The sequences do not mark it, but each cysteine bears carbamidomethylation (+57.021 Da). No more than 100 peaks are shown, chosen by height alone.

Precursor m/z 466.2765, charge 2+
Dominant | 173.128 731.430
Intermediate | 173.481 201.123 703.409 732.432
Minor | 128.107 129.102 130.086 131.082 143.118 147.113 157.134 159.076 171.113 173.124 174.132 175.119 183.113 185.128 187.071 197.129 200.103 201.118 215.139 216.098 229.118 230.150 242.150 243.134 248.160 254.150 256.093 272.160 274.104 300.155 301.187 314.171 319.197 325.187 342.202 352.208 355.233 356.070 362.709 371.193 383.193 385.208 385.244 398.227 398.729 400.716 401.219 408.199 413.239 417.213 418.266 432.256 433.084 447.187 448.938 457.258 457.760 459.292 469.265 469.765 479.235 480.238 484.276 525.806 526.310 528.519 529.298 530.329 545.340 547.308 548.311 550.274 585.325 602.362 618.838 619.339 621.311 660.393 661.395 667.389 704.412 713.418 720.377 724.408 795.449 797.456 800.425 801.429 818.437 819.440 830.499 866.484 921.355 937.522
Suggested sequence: TVALEVATK
Posterior probability: 99%
Formula: C41H74N10O14; Calculated mass: 930.5386 Da; Mass error: -0.2 ppm; Matched intensity: 62%; Protein match: 3-oxoacyl-[acyl-carrier-protein] reductase (CHLRE_12g495850v5, A8JDL8); Stretches of unproven order: none
Annotation:
m/z 147.11: y1+
m/z 248.16: y2+
m/z 319.20: y3+
m/z 418.27: y4+
m/z 547.31: y5+
m/z 660.39: y6+
m/z 731.43: y7+
m/z 830.50: y8+
m/z 201.12: b2+
m/z 272.16: b3+
m/z 385.24: b4+
m/z 129.10: y1-H2O+
m/z 130.09: y1-NH3+
m/z 230.15: y2-H2O+
m/z 301.19: y3-H2O+
m/z 529.30: y5-H2O+
m/z 713.42: y7-H2O+
m/z 183.11: b2-H2O+
m/z 254.15: b3-H2O+
m/z 173.13: a2+
m/z 457.76: prec-NH3++
m/z 143.12: int. VA-CO
m/z 157.13: int. AL-CO
m/z 171.11: int. VA
m/z 185.13: int. AL
m/z 215.14: int. LE-CO
m/z 229.12: int. EV
m/z 243.13: int. LE
m/z 300.16: int. EVA
m/z 314.17: int. ALE
m/z 342.20: int. LEV
m/z 413.24: int. VALE
m/z 174.13: a2+ 13C
m/z 548.31: y5+ 13C
m/z 661.40: y6+ 13C
m/z 732.43: y7+ 13C

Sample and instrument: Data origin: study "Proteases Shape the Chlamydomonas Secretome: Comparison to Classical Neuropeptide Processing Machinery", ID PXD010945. organism=Chlamydomonas reinhardtii. Conditions of this sample: material: soluble secretome of mating gametes; extract: SDS-PAGE gel slice, tryptic digest. The protein sample was treated with trypsin for digestion. Which instrument and fragmentation? Orbitrap Fusion and HCD.